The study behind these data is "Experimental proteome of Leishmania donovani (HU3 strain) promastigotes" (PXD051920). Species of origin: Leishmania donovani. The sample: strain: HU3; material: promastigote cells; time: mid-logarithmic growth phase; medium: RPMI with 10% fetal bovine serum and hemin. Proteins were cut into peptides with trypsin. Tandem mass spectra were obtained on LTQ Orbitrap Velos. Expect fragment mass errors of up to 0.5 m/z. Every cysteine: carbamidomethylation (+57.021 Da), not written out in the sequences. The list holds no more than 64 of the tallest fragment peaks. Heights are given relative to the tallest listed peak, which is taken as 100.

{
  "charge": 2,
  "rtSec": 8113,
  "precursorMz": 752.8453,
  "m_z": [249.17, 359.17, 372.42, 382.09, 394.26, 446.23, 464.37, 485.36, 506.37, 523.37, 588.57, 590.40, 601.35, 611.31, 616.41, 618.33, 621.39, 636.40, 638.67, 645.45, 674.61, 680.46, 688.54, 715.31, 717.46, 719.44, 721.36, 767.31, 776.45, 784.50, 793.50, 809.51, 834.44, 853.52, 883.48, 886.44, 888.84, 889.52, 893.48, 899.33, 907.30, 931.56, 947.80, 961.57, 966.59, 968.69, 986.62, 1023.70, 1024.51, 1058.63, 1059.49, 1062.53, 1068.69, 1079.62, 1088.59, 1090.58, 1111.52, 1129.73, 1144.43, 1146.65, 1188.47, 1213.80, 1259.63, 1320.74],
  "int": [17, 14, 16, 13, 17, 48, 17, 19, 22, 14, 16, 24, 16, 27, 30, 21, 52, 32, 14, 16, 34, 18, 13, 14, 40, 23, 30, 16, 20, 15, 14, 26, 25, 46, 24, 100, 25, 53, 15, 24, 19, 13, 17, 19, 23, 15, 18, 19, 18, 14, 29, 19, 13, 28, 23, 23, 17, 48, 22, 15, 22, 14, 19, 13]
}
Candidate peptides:
1. [Acetyl]-MMAPEDATGLEAAR | 99%
Mods: acetylation on the N-terminus; Calculated mass: 1503.6698 Da; Explained intensity: 19%; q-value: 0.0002; Measured neutral mass: 1503.676 Da; Stretches of unproven order: M1-A3, P4-A7, G9-L10, A13-R14
Fragment annotation: 446.23 = y(4) | 616.41 = y(6) | 717.46 = y(7) | 889.52 = b(8) | 1059.49 = b(10) | 1129.73 = y(11) | 1188.47 = b(11) | 1259.63 = b(12)